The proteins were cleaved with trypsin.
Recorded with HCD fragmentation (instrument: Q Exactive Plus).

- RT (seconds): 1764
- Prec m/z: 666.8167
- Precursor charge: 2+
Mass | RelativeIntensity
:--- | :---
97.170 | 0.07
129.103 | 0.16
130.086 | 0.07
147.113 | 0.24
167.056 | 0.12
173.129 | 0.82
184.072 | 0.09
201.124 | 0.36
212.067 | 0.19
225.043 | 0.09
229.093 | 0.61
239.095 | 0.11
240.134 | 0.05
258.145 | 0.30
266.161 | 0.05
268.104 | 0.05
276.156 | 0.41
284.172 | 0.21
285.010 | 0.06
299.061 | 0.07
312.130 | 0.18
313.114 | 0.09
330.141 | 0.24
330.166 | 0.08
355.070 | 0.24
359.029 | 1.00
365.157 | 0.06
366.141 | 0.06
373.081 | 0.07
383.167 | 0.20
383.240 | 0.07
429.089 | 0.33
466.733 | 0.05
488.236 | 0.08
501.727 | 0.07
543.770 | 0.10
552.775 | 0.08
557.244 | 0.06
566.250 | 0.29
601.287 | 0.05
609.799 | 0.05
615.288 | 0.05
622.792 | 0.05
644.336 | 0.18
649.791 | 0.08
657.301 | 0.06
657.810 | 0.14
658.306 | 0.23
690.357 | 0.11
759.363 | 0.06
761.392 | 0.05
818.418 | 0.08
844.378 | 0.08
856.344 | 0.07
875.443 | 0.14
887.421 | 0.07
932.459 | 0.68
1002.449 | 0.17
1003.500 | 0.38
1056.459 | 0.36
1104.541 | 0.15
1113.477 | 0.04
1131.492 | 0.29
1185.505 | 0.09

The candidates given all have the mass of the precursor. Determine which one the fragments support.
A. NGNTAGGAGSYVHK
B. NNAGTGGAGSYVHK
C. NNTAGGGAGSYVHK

Pick C, NNTAGGGAGSYVHK. b and y ions with a match: 8 for A, 11 for B and 15 for C.

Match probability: 99%
Peak identities: 129.103 = y1-18, 130.086 = y1-17, 147.113 = y1, 212.067 = b2-17, 229.093 = b2, 266.161 = y2-18, 284.172 = y2, 312.130 = b3-18, 313.114 = b3-17, 330.141 = b3, 383.167 = b4-18, 383.240 = y3, 466.733 = y10^2, 543.770 = y12-18^2, 552.775 = y12^2, 601.287 = y13-17^2, 609.799 = y13^2, 657.810 = prec-18^2, 658.306 = prec-17^2, 690.357 = y6, 761.392 = y7, 818.418 = y8, 875.443 = y9, 932.459 = y10, 1003.500 = y11, 1104.541 = y12